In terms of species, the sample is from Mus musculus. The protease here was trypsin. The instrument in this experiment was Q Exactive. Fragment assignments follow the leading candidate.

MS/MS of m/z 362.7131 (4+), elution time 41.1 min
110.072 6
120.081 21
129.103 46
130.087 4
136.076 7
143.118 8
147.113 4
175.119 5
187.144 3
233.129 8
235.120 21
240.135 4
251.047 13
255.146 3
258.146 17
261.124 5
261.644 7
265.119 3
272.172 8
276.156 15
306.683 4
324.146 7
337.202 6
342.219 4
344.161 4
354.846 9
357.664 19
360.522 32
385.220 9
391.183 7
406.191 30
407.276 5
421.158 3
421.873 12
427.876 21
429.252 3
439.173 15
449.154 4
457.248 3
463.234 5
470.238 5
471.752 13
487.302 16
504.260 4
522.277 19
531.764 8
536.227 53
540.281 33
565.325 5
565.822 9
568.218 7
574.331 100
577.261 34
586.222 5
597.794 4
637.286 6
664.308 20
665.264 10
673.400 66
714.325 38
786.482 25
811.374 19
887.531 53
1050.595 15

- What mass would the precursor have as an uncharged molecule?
  Neutral mass = 4 × (m/z − 1.00728) = 1446.823 Da.

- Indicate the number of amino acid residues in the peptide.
  Number of residues: 13.

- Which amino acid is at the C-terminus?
  R (arginine).

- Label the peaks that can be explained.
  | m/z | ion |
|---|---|
| 574.331 | y5 |
| 673.400 | y6 |
| 887.531 | y8 |
| 786.482 | y7 |
| 487.302 | y4 |
| 1050.595 | y9 |
| 272.172 | y2 |
| 136.076 | imm(Y) |
| 337.202 | y6^2 |
| 565.325 | y10-18^2 |
| 175.119 | y1 |
| 255.146 | y2-17 |

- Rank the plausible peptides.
  ATKPYTIVSSKPR (99%)

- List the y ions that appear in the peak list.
  y1, y2, y4, y5, y6, y7, y8 and y9.

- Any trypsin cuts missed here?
  No site was missed.

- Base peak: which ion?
  For m/z 574.331, the assignment is y5: the last 5 residues (SSKPR), charge 1+.

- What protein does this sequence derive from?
  NADH dehydrogenase [ubiquinone] 1 beta subcomplex subunit 6 (Ndufb6, Q3UIU2), residues 91 to 103.